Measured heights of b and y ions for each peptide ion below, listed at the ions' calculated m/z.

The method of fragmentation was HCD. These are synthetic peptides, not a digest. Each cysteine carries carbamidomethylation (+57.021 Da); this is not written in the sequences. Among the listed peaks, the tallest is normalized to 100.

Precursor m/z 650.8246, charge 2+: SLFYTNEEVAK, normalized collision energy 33
```
147.113: 14.0 (y1+)
201.123: 79.0 (b2+)
218.150: 20.0 (y2+)
317.218: 19.0 (y3+)
348.192: 23.0 (b3+)
446.261: 17.0 (y4+)
477.232: 3.0 (y8++)
575.304: 11.0 (y5+)
689.346: 30.0 (y6+)
790.394: 100.0 (y7+)
953.457: 86.0 (y8+)
1100.526: 63.0 (y9+)
```

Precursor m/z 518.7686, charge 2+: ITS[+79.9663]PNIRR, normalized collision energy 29
```
175.119: 14.0 (y1+)
215.139: 3.0 (b2+)
328.204: 100.0 (y5++)
331.220: 3.0 (y2+)
382.137: 2.0 (b3+)
411.703: 8.0 (y6++)
462.227: 7.0 (y7++)
558.347: 2.0 (y4+)
655.400: 17.0 (y5+)
822.398: 3.0 (y6+)
862.418: 2.0 (b7+)
```

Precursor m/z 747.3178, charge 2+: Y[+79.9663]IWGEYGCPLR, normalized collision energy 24
```
175.119: 8.0 (y1+)
357.121: 24.0 (b2+)
385.256: 32.0 (y3+)
543.200: 46.0 (b3+)
545.286: 9.0 (y4+)
569.261: 100.0 (y9++)
600.222: 11.0 (b4+)
602.308: 33.0 (y5+)
625.803: 4.0 (y10++)
729.264: 15.0 (b5+)
765.371: 50.0 (y6+)
892.328: 8.0 (b6+)
894.414: 19.0 (y7+)
949.349: 3.0 (b7+)
951.435: 92.0 (y8+)
1109.380: 9.0 (b8+)
1137.515: 53.0 (y9+)
1319.517: 2.0 (b10+)
```

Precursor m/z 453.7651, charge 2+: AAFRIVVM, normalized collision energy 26
```
143.081: 9.0 (b2+)
150.058: 63.0 (y1+)
249.127: 34.0 (y2+)
280.171: 3.0 (b5++)
329.705: 16.0 (b6++)
379.240: 3.0 (b7++)
446.251: 5.0 (b4+)
559.335: 16.0 (b5+)
617.380: 3.0 (y5+)
658.404: 100.0 (b6+)
757.472: 86.0 (b7+)
764.449: 25.0 (y6+)
835.486: 4.0 (y7+)
```

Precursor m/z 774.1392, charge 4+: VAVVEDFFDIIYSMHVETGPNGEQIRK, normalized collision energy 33
```
147.113: 7.0 (y1+)
171.113: 100.0 (b2+)
270.181: 66.0 (b3+)
303.214: 5.0 (y2+)
369.250: 7.0 (b4+)
416.298: 2.0 (y3+)
471.262: 6.0 (y8++)
498.292: 2.0 (b5+)
499.773: 4.0 (y9++)
544.357: 8.0 (y4+)
550.296: 6.0 (y10++)
613.319: 2.0 (b6+)
615.969: 1.0 (y16+++)
664.352: 5.0 (y12++)
673.399: 2.0 (y5+)
691.358: 3.0 (y18+++)
730.421: 9.0 (y6+)
732.881: 22.0 (y13++)
760.388: 3.0 (b7+)
778.723: 2.0 (y20+++)
798.402: 7.0 (y14++)
841.918: 22.0 (y15++)
844.464: 8.0 (y7+)
907.456: 4.0 (b8+)
923.449: 56.0 (y16++)
941.516: 11.0 (y8+)
979.991: 48.0 (y17++)
998.538: 21.0 (y9+)
1022.483: 2.0 (b9+)
1036.533: 24.0 (y18++)
1094.047: 36.0 (y19++)
1099.585: 20.0 (y10+)
1167.581: 25.0 (y20++)
1228.628: 31.0 (y11+)
1241.115: 6.0 (y21++)
1298.629: 11.0 (y22++)
1327.696: 20.0 (y12+)
1363.150: 5.0 (y23++)
1464.755: 9.0 (y13+)
1595.796: 5.0 (y14+)
1682.828: 3.0 (y15+)
1845.891: 3.0 (y16+)
```

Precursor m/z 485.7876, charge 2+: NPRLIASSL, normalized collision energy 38
```
132.102: 100.0 (y1+)
212.103: 9.0 (b2+)
219.134: 95.0 (y2+)
241.148: 8.0 (b4++)
297.690: 3.0 (b5++)
306.166: 4.0 (y3+)
333.208: 4.0 (b6++)
368.204: 48.0 (b3+)
481.288: 68.0 (b4+)
594.372: 68.0 (b5+)
603.371: 2.0 (y6+)
665.409: 71.0 (b6+)
752.441: 41.0 (b7+)
759.472: 3.0 (y7+)
839.473: 21.0 (b8+)
856.525: 4.0 (y8+)
```

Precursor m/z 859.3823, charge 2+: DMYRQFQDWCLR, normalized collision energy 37
```
175.119: 41.3 (y1+)
247.075: 18.5 (b2+)
288.203: 8.7 (y2+)
410.138: 3.3 (b3+)
448.234: 8.7 (y3+)
566.239: 17.4 (b4+)
634.313: 100.0 (y4+)
654.817: 3.3 (y9++)
694.298: 4.3 (b5+)
736.349: 4.3 (y10++)
749.340: 13.0 (y5+)
801.869: 52.2 (y11++)
841.366: 6.5 (b6+)
877.398: 18.5 (y6+)
969.425: 29.3 (b7+)
1024.467: 28.3 (y7+)
1084.452: 76.1 (b8+)
1152.526: 20.7 (y8+)
1270.531: 7.6 (b9+)
1430.562: 4.3 (b10+)
1543.646: 2.2 (b11+)
```

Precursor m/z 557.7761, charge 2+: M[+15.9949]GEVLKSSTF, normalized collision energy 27
```
166.086: 88.0 (y1+)
205.064: 80.0 (b2+)
267.134: 48.0 (y2+)
334.107: 93.0 (b3+)
354.166: 2.0 (y3+)
424.713: 4.0 (b8++)
433.175: 34.0 (b4+)
441.198: 4.0 (y4+)
475.237: 8.0 (b9++)
546.259: 25.0 (b5+)
569.293: 58.0 (y5+)
674.354: 6.0 (b6+)
682.377: 100.0 (y6+)
761.386: 10.0 (b7+)
781.445: 98.0 (y7+)
848.418: 24.0 (b8+)
910.488: 29.0 (y8+)
949.466: 37.0 (b9+)
967.509: 38.0 (y9+)
```

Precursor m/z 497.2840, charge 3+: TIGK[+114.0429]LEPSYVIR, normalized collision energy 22
```
175.119: 3.0 (y1+)
215.139: 31.0 (b2+)
272.160: 1.0 (b3+)
275.671: 3.0 (y4++)
288.203: 6.0 (y2+)
314.195: 2.0 (b5++)
367.713: 94.0 (y6++)
378.716: 17.0 (b6++)
387.271: 13.0 (y3+)
427.243: 2.0 (b7++)
432.235: 2.0 (y7++)
470.759: 3.0 (b8++)
514.298: 6.0 (b4+)
550.335: 16.0 (y4+)
552.290: 1.0 (b9++)
609.846: 5.0 (y9++)
627.382: 5.0 (b5+)
637.367: 14.0 (y5+)
638.356: 100.0 (y10++)
694.898: 4.0 (y11++)
734.420: 65.0 (y6+)
756.425: 26.0 (b6+)
863.462: 8.0 (y7+)
940.510: 1.0 (b8+)
976.546: 8.0 (y8+)
```

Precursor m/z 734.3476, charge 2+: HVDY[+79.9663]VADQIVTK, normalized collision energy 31
```
147.113: 33.0 (y1+)
237.135: 97.0 (b2+)
248.160: 79.0 (y2+)
347.229: 48.0 (y3+)
352.162: 17.0 (b3+)
440.665: 19.0 (b7++)
460.313: 15.0 (y4+)
504.695: 25.0 (b8++)
561.237: 19.0 (b9++)
588.372: 36.0 (y5+)
595.191: 21.0 (b4+)
661.295: 6.0 (b11++)
694.260: 43.0 (b5+)
703.398: 7.0 (y6+)
765.297: 32.0 (b6+)
774.436: 16.0 (y7+)
873.504: 7.0 (y8+)
880.324: 53.0 (b7+)
1008.382: 88.0 (b8+)
1116.534: 15.0 (y9+)
1121.466: 69.0 (b9+)
1220.535: 39.0 (b10+)
1231.561: 100.0 (y10+)
1330.629: 23.0 (y11+)
```